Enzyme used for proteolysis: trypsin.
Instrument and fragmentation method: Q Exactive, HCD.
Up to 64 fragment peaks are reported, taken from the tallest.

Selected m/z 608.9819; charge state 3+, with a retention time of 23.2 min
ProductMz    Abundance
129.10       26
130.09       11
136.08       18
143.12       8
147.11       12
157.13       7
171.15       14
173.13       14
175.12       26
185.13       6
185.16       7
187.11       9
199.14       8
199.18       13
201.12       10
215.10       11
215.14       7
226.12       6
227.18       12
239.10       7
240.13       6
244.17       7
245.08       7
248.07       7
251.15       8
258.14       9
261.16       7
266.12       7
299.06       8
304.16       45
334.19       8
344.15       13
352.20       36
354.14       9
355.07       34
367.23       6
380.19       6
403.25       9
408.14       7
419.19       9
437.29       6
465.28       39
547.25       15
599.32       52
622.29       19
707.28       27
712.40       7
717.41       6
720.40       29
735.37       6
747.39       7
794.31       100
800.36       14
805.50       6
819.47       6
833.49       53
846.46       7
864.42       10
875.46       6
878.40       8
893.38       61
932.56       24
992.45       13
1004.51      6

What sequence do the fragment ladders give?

Neutral precursor mass: 1823.924 Da, from m/z 608.9819 at charge 3+.

y ions read from the C-terminal end; the starting point is water plus a proton (19.018):
y1 175.12: +156.10 = R
y2 304.16: +129.04 = E
y3 419.19: +115.03 = D
y4 547.25: +128.06 = Q
y5 707.28: +160.03 = C(+57.02)
y6 794.31: +87.03 = S
y7 893.38: +99.07 = V
y8 992.45: +99.07 = V
From the final y ion to the full peptide (MH+): 832.48 = a gap, left open

Beginning at a proton (1.007), read the b ions from the N-terminus:
b2 215.14: +214.13 = possibly L/I + T
b3 352.20: +137.06 = H
b4 465.28: +113.08 = L/I
b? 720.40: +255.12 = a gap, left open
b? 833.49: +113.09 = L/I
b? 932.56: +99.07 = V

What the steps support is <gap 214.13>HL<gap 255.12>LVVSC(cam)QDER; they leave the rest open. L stands for leucine or isoleucine, which have the same mass.

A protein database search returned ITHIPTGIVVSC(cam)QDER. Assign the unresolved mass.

IT accounts for the 214.13 gap (calc. 214.132).
PTG accounts for the 255.12 gap (calc. 255.122).
Whole peptide: calculated 1823.920 Da, measured 1823.924.

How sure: high, 99%
Ions assigned: 171.15 = VV-CO internal | 175.12 = y1 | 187.11 = VS internal | 199.14 = VV internal | 215.14 = b2 | 245.08 = DE internal | 248.07 = SC(cam) internal | 251.15 = HI internal | 304.16 = y2 | 334.19 = b3-H2O | 352.20 = b3 | 354.14 = y5++ | 419.19 = y3 | 437.29 = a4 | 465.28 = b4 | 547.25 = y4 | 707.28 = y5 | 720.40 = b7 | 794.31 = y6 | 805.50 = a8 | 833.49 = b8 | 893.38 = y7 | 932.56 = b9 | 992.45 = y8